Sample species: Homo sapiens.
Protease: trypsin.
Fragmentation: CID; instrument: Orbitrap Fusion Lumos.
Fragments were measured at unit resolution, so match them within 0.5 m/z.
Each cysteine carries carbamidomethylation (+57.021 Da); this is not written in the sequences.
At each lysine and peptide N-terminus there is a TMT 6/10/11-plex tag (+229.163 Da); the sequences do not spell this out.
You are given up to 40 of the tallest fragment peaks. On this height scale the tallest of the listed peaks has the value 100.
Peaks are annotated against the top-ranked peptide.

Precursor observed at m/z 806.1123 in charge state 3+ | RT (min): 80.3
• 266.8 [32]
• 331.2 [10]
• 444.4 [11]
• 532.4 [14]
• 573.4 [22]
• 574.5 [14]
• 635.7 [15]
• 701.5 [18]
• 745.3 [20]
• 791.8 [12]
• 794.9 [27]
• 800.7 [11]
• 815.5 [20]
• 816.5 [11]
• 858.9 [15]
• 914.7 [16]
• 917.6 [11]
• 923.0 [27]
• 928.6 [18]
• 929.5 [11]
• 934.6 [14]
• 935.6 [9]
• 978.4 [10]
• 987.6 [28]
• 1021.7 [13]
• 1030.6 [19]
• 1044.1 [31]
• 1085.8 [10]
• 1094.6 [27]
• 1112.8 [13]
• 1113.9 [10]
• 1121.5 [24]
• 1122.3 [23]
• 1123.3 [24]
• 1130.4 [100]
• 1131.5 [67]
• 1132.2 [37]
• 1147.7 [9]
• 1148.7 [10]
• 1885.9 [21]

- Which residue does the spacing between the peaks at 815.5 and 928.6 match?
  Between the peaks lies a gap of 113.1, matching leucine or isoleucine (L/I), for which the residue mass is 113.1.

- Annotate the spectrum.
  532.4	y2+
266.8	y2++
934.6	y6+
1147.7	y8+
745.3	y11++
858.9	y13++
923.0	y14++
331.2	b1+
444.4	b2+
573.4	b3+
701.5	b4+
815.5	b5+
928.6	b6+
635.7	b9++
917.6	y6-NH3+
816.5	b5+ M+1
929.5	b6+ M+1
935.6	y6+ M+1

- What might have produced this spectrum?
  TIEQNINNLNVSEADRK, 99%

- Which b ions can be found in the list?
  b1, b2, b3, b4, b5, b6 and b9.

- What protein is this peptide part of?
  Condensin complex subunit 2 (NCAPH, Q15003), residues 222 to 238.

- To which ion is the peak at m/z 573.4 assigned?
  Assignment for m/z 573.4: b3+, i.e. the first 3 residues (TIE), charge 1+.

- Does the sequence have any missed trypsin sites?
  The chain stayed uncut after R16, which makes 1.